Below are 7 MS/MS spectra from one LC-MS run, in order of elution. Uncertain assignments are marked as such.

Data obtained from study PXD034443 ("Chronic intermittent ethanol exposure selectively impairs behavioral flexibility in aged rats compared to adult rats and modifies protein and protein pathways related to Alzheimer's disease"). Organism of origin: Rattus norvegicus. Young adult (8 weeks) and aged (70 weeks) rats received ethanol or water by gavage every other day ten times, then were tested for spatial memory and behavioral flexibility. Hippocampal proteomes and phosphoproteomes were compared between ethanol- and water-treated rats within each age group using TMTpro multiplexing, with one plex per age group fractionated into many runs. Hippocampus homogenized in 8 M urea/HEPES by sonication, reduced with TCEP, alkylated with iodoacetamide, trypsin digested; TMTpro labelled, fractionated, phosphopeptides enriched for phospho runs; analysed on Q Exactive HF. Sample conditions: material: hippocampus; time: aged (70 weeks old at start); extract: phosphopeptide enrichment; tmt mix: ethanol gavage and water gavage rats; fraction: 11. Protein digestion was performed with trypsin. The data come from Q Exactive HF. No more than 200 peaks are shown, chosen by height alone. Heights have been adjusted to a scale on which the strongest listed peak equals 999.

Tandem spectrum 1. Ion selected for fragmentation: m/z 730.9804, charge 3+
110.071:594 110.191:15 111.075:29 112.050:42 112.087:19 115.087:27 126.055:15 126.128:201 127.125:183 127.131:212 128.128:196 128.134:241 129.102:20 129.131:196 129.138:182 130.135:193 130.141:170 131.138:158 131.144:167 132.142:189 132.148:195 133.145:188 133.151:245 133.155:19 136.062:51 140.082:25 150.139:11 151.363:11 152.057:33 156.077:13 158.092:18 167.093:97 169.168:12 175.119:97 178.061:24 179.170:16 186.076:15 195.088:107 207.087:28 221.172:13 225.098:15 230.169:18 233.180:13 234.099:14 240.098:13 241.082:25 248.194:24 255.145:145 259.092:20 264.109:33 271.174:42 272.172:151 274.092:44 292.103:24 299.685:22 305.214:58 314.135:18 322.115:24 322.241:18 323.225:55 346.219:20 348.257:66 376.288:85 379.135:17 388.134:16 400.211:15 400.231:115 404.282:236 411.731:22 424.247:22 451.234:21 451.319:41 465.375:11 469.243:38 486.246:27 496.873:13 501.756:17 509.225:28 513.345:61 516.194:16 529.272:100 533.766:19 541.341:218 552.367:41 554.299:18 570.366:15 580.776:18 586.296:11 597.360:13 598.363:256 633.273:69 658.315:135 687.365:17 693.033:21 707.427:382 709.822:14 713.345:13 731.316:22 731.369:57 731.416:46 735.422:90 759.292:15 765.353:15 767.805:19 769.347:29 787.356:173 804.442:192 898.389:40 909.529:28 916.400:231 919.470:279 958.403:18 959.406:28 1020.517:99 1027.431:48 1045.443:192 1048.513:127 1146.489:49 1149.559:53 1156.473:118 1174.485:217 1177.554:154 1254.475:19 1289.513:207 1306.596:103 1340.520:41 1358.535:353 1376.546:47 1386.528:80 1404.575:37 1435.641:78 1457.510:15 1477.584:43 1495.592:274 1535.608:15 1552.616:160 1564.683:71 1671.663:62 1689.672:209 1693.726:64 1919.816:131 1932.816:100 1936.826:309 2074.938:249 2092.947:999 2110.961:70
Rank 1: (+304.21)-VHGHS(+79.97)DEEEEEEQPR
Assignment confidence: near certain
Competing matches: nothing close
Formula: C80[13C]7H133N24[15N]2O38P | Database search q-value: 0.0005 | Order not fixed by the main ion series: none
Peak annotations:
- 110.071: imm(H)
- 111.075: imm(H) 13C
- 112.087: imm(R-NH3)
- 126.128: reporter
- 127.125: reporter
- 127.131: reporter
- 128.128: reporter
- 128.134: reporter
- 129.131: reporter
- 129.138: reporter
- 130.135: reporter
- 130.141: reporter
- 131.138: reporter
- 131.144: reporter
- 132.142: reporter
- 132.148: reporter
- 133.145: reporter
- 133.151: reporter
- 133.155: reporter
- 158.092: y1-NH3
- 167.093: int. HG-CO
- 175.119: y1
- 195.088: int. HG
- 241.082: int. EE-H2O
- 255.145: y2-NH3
- 259.092: int. EE
- 271.174: b2(2+)
- 272.172: y2
- 299.685: b3(2+)
- 305.214: intact tag
- 376.288: a1
- 388.134: int. EEE
- 400.231: y3
- 404.282: b1
- 509.225: b6(2+)
- 513.345: a2
- 516.194: int. EEEQ
- 529.272: y4
- 541.341: b2
- 570.366: a3
- 598.363: b3
- 658.315: y5
- 707.427: a4
- 735.422: b4
- 769.347: y6-H2O
- 787.356: y6
- 804.442: b5-H3PO4
- 898.389: y7-H2O
- 916.400: y7
- 919.470: b6-H3PO4
- 1027.431: y8-H2O
- 1045.443: y8
- 1048.513: b7-H3PO4
- 1146.489: b7
- 1156.473: y9-H2O
- 1174.485: y9
- 1177.554: b8-H3PO4
- 1289.513: y10
- 1306.596: b9-H3PO4
- 1358.535: y11-H3PO4
- 1404.575: b9
- 1435.641: b10-H3PO4
- 1495.592: y12-H3PO4
- 1552.616: y13-H3PO4
- 1564.683: b11-H3PO4
- 1689.672: y14-H3PO4
- 1693.726: b12-H3PO4

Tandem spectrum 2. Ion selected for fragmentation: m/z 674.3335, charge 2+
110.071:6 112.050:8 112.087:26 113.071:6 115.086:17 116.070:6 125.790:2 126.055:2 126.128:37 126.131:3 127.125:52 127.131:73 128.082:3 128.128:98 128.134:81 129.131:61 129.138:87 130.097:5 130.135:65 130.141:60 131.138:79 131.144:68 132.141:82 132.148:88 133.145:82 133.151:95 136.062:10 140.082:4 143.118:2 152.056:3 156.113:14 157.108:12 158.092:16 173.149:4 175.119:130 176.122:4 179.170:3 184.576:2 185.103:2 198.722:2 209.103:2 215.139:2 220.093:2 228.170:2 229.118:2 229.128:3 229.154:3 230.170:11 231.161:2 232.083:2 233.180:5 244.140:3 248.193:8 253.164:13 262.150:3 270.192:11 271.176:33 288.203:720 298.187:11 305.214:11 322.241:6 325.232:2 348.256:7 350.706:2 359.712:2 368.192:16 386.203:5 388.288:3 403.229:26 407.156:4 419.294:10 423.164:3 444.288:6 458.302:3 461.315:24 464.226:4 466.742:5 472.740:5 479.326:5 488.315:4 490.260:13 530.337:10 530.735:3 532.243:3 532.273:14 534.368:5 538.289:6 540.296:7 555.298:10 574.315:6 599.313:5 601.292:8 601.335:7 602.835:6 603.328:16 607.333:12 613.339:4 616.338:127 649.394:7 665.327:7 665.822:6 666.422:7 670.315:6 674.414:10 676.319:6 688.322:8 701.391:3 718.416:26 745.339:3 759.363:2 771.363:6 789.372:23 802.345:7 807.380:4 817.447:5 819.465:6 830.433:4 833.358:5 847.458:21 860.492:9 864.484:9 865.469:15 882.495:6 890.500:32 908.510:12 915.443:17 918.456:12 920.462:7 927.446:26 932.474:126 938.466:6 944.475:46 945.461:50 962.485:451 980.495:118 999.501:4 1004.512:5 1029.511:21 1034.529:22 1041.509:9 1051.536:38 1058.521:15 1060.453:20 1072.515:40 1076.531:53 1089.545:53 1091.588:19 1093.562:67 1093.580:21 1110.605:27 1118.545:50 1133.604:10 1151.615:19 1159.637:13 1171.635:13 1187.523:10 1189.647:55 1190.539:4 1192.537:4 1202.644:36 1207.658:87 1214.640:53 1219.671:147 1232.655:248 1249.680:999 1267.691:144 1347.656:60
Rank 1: (+304.21)-RTSS(+79.97)EDLR
Assignment confidence: toss-up
Competing matches: (+304.21)-RTS(+79.97)SEDLR [long shot]; (+304.21)-RT(+79.97)SSEDLR [long shot]
These differ only in where the modification sits.
Peak annotations, taking the likeliest candidate:
- 112.087: imm(R-NH3)
- 126.128: reporter
- 126.131: reporter
- 127.125: reporter
- 127.131: reporter
- 128.128: reporter
- 128.134: reporter
- 129.131: reporter
- 129.138: reporter
- 130.135: reporter
- 130.141: reporter
- 131.138: reporter
- 131.144: reporter
- 132.141: reporter
- 132.148: reporter
- 133.145: reporter
- 133.151: reporter
- 157.108: y1-H2O
- 158.092: y1-NH3
- 175.119: y1
- 176.122: y1 13C
- 270.192: y2-H2O
- 271.176: y2-NH3
- 288.203: y2
- 305.214: intact tag
- 359.712: b4-H3PO4(2+)
- 386.203: y3-NH3
- 403.229: y3
- 461.315: b1
- 530.735: b6(2+)
- 532.273: y4
- 534.368: a2
- 538.289: b7-H3PO4(2+)
- 601.292: y5-H3PO4
- 649.394: b3
- 665.327: precursor-H2O(2+)
- 688.322: y6-H3PO4
- 718.416: b4-H3PO4
- 789.372: y7-H3PO4
- 847.458: b5-H3PO4
- 962.485: b6-H3PO4
- 1060.453: b6
- 1347.656: precursor

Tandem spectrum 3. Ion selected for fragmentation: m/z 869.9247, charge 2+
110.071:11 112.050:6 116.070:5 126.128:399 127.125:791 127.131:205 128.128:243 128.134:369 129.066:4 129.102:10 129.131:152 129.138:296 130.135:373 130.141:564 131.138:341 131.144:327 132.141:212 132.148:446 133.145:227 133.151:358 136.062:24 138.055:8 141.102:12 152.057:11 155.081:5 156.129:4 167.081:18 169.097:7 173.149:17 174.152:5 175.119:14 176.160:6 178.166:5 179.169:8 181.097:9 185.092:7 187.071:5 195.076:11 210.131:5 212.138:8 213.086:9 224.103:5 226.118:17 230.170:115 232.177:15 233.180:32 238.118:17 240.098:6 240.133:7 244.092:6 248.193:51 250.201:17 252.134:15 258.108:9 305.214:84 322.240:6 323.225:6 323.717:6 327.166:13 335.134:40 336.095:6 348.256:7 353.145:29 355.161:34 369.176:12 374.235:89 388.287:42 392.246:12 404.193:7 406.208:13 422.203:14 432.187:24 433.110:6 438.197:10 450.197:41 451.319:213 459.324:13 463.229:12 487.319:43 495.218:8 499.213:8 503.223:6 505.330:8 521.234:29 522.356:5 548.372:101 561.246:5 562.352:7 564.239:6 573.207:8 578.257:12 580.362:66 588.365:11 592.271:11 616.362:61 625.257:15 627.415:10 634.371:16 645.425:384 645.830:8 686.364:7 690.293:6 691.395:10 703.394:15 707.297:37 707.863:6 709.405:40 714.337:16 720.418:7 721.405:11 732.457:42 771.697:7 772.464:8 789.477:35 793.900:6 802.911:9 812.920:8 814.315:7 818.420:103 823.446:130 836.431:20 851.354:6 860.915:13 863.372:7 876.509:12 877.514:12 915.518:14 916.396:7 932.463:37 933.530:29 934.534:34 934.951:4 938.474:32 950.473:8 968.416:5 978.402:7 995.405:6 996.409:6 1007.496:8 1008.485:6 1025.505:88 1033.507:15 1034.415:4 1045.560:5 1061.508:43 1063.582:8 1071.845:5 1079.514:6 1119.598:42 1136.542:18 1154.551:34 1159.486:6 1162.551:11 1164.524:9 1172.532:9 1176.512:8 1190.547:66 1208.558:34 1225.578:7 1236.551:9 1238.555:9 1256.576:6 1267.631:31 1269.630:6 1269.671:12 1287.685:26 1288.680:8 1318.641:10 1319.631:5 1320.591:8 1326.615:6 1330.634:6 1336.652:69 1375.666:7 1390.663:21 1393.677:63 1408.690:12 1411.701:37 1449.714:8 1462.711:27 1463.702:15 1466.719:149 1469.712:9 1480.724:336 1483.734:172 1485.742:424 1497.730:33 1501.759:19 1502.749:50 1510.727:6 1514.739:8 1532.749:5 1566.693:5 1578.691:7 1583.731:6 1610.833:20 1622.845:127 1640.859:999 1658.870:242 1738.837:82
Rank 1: (+304.21)-S(+79.97)LESDNEEK(+304.21)
Assignment confidence: near certain
Competing matches: nothing close
Formula: C57[13C]14H118N13[15N]4O30P | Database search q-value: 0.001 | Order not fixed by the main ion series: none
Peak annotations:
- 126.128: reporter
- 127.125: reporter
- 127.131: reporter
- 128.128: reporter
- 128.134: reporter
- 129.131: reporter
- 129.138: reporter
- 130.135: reporter
- 130.141: reporter
- 131.138: reporter
- 131.144: reporter
- 132.141: reporter
- 132.148: reporter
- 133.145: reporter
- 133.151: reporter
- 305.214: intact tag
- 451.319: y1
- 487.319: b2-H3PO4
- 562.352: y2-H2O
- 580.362: y2
- 616.362: b3-H3PO4
- 691.395: y3-H2O
- 703.394: b4-H3PO4
- 709.405: y3
- 714.337: b3
- 818.420: b5-H3PO4
- 823.446: y4
- 860.915: precursor-H2O(2+)
- 916.396: b5
- 932.463: b6-H3PO4
- 938.474: y5
- 1007.496: y6-H2O
- 1008.485: y6-NH3
- 1025.505: y6
- 1061.508: b7-H3PO4
- 1136.542: y7-H2O
- 1154.551: y7
- 1159.486: b7
- 1190.547: b8-H3PO4
- 1267.631: y8
- 1738.837: precursor

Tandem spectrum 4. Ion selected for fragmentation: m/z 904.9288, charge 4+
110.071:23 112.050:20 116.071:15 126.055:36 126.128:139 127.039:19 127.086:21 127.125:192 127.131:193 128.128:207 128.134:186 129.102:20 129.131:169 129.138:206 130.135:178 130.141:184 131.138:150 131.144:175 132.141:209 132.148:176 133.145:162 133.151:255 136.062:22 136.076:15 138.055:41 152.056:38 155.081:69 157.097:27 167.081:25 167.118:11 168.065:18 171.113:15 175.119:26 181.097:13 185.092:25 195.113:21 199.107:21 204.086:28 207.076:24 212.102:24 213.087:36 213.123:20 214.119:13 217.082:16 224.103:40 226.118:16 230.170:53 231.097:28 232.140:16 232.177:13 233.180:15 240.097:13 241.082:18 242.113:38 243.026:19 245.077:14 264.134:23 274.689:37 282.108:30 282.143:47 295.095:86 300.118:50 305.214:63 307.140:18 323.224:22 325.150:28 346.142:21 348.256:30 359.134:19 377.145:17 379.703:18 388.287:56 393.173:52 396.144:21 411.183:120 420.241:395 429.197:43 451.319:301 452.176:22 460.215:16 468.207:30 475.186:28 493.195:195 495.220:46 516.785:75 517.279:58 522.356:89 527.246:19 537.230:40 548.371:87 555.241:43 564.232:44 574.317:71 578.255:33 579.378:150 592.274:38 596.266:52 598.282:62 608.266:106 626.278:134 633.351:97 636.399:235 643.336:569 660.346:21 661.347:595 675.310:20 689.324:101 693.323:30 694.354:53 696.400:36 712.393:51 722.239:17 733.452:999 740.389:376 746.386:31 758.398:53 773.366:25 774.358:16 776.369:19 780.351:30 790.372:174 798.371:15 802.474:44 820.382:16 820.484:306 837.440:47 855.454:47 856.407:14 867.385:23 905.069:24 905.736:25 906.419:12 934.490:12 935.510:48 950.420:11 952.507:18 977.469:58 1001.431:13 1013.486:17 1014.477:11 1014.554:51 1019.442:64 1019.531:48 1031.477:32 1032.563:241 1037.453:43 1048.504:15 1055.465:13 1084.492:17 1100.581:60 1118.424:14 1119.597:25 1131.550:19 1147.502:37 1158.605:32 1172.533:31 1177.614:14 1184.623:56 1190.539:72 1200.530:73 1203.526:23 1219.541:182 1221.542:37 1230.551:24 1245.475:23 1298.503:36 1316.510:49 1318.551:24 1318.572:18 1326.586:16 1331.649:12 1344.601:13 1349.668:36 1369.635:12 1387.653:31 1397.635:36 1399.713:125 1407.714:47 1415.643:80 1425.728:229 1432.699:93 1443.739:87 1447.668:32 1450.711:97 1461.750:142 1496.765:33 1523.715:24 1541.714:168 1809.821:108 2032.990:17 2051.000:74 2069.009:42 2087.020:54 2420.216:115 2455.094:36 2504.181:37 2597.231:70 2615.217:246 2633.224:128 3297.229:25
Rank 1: (+304.21)-DPGSPPPPQGDTPPSEGSAPGSTS(+79.97)PDSPGGAK(+304.21)
Assignment confidence: toss-up
Competing matches: (+304.21)-DPGSPPPPQGDTPPSEGS(+79.97)APGSTSPDSPGGAK(+304.21) [long shot]; (+304.21)-DPGSPPPPQGDTPPSEGSAPGS(+79.97)TSPDSPGGAK(+304.21) [long shot]; (+304.21)-DPGSPPPPQGDTPPS(+79.97)EGSAPGSTSPDSPGGAK(+304.21) [long shot]
These differ only in where the modification sits.
Peak annotations, taking the likeliest candidate:
- 126.128: reporter
- 127.086: int. PG-CO
- 127.125: reporter
- 127.131: reporter
- 128.128: reporter
- 128.134: reporter
- 129.131: reporter
- 129.138: reporter
- 130.135: reporter
- 130.141: reporter
- 131.138: reporter
- 131.144: reporter
- 132.141: reporter
- 132.148: reporter
- 133.145: reporter
- 133.151: reporter
- 155.081: int. PG
- 157.097: int. SP-CO
- 167.081: int. SP-H2O
- 167.118: int. PP-CO
- 171.113: int. TP-CO
- 181.097: int. TP-H2O
- 185.092: int. SP
- 195.113: int. PP
- 199.107: int. TP
- 212.102: int. PGG
- 213.087: int. PD
- 217.082: int. DT
- 224.103: int. PGS-H2O
- 226.118: int. PQ
- 242.113: int. PGS
- 264.134: int. SPP-H2O
- 282.108: int. PDS-H2O
- 282.143: int. SPP
- 300.118: int. PDS
- 305.214: intact tag
- 420.241: b1
- 451.319: y1
- 468.207: int. PPSEG
- 495.220: int. PPQGD
- 516.785: y8(2+)
- 517.279: int. PPPPQ
- 522.356: y2
- 555.241: int. PPSEGS
- 574.317: b3
- 579.378: y3
- 592.274: int. PPPQGD
- 596.266: int. PPQGDT
- 633.351: a4
- 636.399: y4
- 643.336: b4-H2O
- 661.347: b4
- 733.452: y5
- 740.389: b5-H2O
- 758.398: b5
- 798.371: y14-NH3(2+)
- 802.474: y6-H2O
- 820.484: y6
- 837.440: b6-H2O
- 855.454: b6
- 934.490: b7-H2O
- 935.510: y7
- 952.507: b7
- 1014.554: y8-H2O
- 1032.563: y8
- 1177.614: b9
- 1331.649: b11-H2O
- 1349.668: b11
- 1369.635: y11-H2O
- 1432.699: b12-H2O
- 1443.739: y13-H3PO4
- 1450.711: b12
- 1523.715: y13-H2O
- 1541.714: y13
- 2069.009: y20-H3PO4

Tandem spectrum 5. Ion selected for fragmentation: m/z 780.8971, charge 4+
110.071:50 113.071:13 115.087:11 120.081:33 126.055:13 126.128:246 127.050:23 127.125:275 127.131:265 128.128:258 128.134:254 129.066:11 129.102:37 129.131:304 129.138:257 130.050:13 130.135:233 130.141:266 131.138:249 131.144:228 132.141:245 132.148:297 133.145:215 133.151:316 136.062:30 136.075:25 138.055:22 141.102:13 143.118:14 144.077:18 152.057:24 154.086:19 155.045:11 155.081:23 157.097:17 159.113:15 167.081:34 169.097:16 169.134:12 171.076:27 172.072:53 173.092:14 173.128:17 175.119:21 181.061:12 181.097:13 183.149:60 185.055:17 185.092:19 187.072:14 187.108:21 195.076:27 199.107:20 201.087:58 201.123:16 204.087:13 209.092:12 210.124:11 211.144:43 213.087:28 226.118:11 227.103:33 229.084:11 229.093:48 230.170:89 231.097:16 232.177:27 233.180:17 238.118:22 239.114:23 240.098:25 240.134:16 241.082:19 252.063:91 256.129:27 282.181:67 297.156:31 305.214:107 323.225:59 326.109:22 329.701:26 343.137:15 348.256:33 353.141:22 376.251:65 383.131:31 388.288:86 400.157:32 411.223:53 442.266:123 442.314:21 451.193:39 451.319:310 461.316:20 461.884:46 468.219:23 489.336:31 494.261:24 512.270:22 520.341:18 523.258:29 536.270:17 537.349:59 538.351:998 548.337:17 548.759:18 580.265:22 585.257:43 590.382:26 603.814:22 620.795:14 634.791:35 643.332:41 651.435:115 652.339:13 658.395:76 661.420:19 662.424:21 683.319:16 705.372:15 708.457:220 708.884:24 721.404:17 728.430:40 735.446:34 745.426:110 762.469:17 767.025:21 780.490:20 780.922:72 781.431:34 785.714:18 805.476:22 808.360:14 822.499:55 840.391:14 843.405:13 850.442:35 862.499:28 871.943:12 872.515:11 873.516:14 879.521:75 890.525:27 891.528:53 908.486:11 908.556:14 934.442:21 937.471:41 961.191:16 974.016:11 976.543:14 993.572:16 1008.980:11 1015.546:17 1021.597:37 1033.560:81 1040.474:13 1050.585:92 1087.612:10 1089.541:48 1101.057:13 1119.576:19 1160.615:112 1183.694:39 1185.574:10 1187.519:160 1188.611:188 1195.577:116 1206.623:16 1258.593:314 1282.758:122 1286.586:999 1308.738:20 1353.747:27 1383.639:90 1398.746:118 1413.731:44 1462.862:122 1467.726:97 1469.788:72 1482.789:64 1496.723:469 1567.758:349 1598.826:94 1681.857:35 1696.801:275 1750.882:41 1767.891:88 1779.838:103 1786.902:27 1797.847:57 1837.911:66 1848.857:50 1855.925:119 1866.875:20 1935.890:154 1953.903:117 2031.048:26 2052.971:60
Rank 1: (+304.21)-RQS(+79.97)SPSC(+57.02)VPIAETSSVGNGNGISK(+304.21)
Assignment confidence: toss-up
Competing matches: (+304.21)-RQSS(+79.97)PSC(+57.02)VPIAETSSVGNGNGISK(+304.21) [long shot]; (+304.21)-RQSSPS(+79.97)C(+57.02)VPIAETSSVGNGNGISK(+304.21) [long shot]
These differ only in where the modification sits.
Peak annotations, taking the likeliest candidate:
- 126.128: reporter
- 127.125: reporter
- 127.131: reporter
- 128.128: reporter
- 128.134: reporter
- 129.102: int. VG-CO
- 129.131: reporter
- 129.138: reporter
- 130.135: reporter
- 130.141: reporter
- 131.138: reporter
- 131.144: reporter
- 132.141: reporter
- 132.148: reporter
- 133.145: reporter
- 133.151: reporter
- 144.077: int. GN-CO
- 157.097: int. VG
- 159.113: int. SV-CO
- 167.081: int. SP-H2O
- 169.097: int. SV-H2O
- 172.072: int. GN
- 173.092: int. AE-CO
- 173.128: int. IS-CO
- 183.149: int. PI-CO
- 185.092: int. SP
- 187.108: int. SV
- 201.087: int. AE
- 201.123: int. IS
- 211.144: int. PI
- 213.087: int. ET-H2O
- 229.093: int. GNG
- 231.097: int. ET
- 282.181: int. PIA
- 305.214: intact tag
- 329.701: b3-H3PO4(2+)
- 343.137: int. GNGN
- 411.223: int. PIAE
- 451.319: y1
- 461.316: b1
- 512.270: int. PIAET
- 520.341: y2-H2O
- 538.351: y2
- 585.257: b7-H2O(2+)
- 634.791: b8-H2O(2+)
- 643.332: b9-H3PO4(2+)
- 651.435: y3
- 658.395: b3-H3PO4
- 683.319: b9-H2O(2+)
- 708.457: y4
- 745.426: b4-H3PO4
- 805.476: y5-NH3
- 822.499: y5
- 840.391: b12-NH3(2+)
- 843.405: b4
- 850.442: b13-H3PO4(2+)
- 862.499: y6-NH3
- 879.521: y6
- 937.471: b15-H3PO4(2+)
- 976.543: y7-NH3
- 993.572: y7
- 1033.560: y8-NH3
- 1050.585: y8
- 1089.541: b7-H3PO4
- 1101.057: b19-H3PO4(2+)
- 1187.519: b7
- 1188.611: b8-H3PO4
- 1258.593: a8
- 1286.586: b8
- 1383.639: b9
- 1398.746: b10-H3PO4
- 1469.788: b11-H3PO4
- 1496.723: b10
- 1567.758: b11
- 1598.826: b12-H3PO4
- 1696.801: b12
- 1779.838: b13-H2O
- 1786.902: b14-H3PO4
- 1797.847: b13
- 1866.875: b14-H2O
- 1953.903: b15-H2O
- 2052.971: b16-H2O

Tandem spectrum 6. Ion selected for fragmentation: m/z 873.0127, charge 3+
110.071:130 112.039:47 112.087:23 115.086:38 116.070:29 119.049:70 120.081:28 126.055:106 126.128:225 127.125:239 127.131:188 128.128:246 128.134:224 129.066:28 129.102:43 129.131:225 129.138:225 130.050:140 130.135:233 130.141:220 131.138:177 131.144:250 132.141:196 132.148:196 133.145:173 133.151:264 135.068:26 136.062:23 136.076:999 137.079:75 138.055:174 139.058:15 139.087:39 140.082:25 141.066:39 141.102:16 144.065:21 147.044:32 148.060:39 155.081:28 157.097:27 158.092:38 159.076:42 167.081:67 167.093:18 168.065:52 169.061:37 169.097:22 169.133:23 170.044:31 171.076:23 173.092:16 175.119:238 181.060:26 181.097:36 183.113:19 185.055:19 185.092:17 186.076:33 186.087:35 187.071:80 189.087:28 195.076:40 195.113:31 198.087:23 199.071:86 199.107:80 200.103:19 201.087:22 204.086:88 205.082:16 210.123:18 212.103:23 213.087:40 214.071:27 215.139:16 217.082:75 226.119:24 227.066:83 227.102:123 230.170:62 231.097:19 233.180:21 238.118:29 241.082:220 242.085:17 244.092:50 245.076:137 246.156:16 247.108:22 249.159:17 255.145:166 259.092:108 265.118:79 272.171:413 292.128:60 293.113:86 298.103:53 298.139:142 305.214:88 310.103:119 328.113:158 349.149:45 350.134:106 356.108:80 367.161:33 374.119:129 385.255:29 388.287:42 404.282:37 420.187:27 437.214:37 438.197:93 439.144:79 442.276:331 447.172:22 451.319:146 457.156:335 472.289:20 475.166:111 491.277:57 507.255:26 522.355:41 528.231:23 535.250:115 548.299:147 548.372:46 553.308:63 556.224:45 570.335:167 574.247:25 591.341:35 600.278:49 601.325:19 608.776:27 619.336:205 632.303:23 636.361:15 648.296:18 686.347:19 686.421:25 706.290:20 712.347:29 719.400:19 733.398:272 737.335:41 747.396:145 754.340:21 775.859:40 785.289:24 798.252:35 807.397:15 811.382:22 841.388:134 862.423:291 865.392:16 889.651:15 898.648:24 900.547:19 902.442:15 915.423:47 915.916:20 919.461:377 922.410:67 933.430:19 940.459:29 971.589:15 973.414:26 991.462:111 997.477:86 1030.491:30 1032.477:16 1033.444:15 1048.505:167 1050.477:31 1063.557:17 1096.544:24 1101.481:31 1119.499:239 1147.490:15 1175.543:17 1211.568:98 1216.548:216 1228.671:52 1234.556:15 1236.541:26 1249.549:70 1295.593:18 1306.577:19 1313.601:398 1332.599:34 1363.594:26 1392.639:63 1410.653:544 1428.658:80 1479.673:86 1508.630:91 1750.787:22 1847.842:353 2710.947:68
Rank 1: (+42.01)-SEDTVPEAAS(+79.97)PPPS(+79.97)QGQHYFDR
Assignment confidence: near certain
Competing matches: nothing close
Formula: C106H155N29O45P2 | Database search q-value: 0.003 | Order not fixed by the main ion series: S1-E2, V5-S10, P12-S14, F20-D21
Peak annotations:
- 110.071: imm(H)
- 112.087: imm(R-NH3)
- 120.081: imm(F)
- 126.128: reporter
- 127.125: reporter
- 127.131: reporter
- 128.128: reporter
- 128.134: reporter
- 129.131: reporter
- 129.138: reporter
- 130.135: reporter
- 130.141: reporter
- 131.138: reporter
- 131.144: reporter
- 132.141: reporter
- 132.148: reporter
- 133.145: reporter
- 133.151: reporter
- 136.076: imm(Y)
- 137.079: imm(Y) 13C
- 158.092: y1-NH3
- 175.119: y1
- 231.097: a2
- 241.082: b2-H2O
- 242.085: b2-H2O 13C
- 259.092: b2
- 292.128: y4-NH3(2+)
- 298.139: int. PEA
- 356.108: b3-H2O
- 374.119: b3
- 420.187: y3-NH3
- 437.214: y3
- 447.172: a4
- 457.156: b4-H2O
- 475.166: b4
- 556.224: b5-H2O
- 600.278: y4
- 608.776: y10-H3PO4(2+)
- 706.290: y11(2+)
- 737.335: y5
- 865.392: y6
- 922.410: y7
- 973.414: y17-H3PO4(2+)
- 1033.444: y8-NH3
- 1050.477: y8
- 1119.499: y9-H3PO4
- 1216.548: y10-H3PO4
- 1313.601: y11-H3PO4
- 1410.653: y12-H3PO4
- 1508.630: y12

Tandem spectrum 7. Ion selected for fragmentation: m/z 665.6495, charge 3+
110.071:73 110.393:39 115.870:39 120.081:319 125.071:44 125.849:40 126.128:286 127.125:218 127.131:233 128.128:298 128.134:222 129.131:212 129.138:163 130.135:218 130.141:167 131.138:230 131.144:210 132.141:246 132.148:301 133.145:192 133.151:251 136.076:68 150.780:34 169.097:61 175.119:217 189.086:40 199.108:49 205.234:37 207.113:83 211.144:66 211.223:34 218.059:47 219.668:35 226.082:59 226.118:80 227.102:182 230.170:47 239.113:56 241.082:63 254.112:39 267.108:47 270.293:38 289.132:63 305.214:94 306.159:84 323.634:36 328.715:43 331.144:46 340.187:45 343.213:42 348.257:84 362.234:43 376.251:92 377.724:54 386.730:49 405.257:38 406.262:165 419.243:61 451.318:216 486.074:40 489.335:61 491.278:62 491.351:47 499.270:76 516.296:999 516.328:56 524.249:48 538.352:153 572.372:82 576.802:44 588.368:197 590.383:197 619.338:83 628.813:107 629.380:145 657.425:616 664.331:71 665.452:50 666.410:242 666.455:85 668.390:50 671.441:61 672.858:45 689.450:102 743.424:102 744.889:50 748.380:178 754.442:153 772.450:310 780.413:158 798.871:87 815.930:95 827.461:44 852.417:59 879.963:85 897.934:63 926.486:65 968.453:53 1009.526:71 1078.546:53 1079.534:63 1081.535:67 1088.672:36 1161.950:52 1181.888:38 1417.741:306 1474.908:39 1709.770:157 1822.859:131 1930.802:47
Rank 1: (+304.21)-TIS(+79.97)PSTS(+79.97)NNIPLMR
Assignment confidence: very likely
Competing matches: nothing close
Formula: C72[13C]7H138N20[15N]2O31P2S | Order not fixed by the main ion series: I2-N8
Peak annotations:
- 126.128: reporter
- 127.125: reporter
- 127.131: reporter
- 128.128: reporter
- 128.134: reporter
- 129.131: reporter
- 129.138: reporter
- 130.135: reporter
- 130.141: reporter
- 131.138: reporter
- 131.144: reporter
- 132.141: reporter
- 132.148: reporter
- 133.145: reporter
- 133.151: reporter
- 175.119: y1
- 289.132: y2-NH3
- 305.214: intact tag
- 306.159: y2
- 406.262: b1
- 419.243: y3
- 491.351: a2
- 499.270: y4-NH3
- 516.296: y4
- 588.368: b3-H3PO4
- 629.380: y5
- 743.424: y6
- 772.450: b5-H3PO4
- 852.417: b5-H2O
- 926.486: y8-H3PO4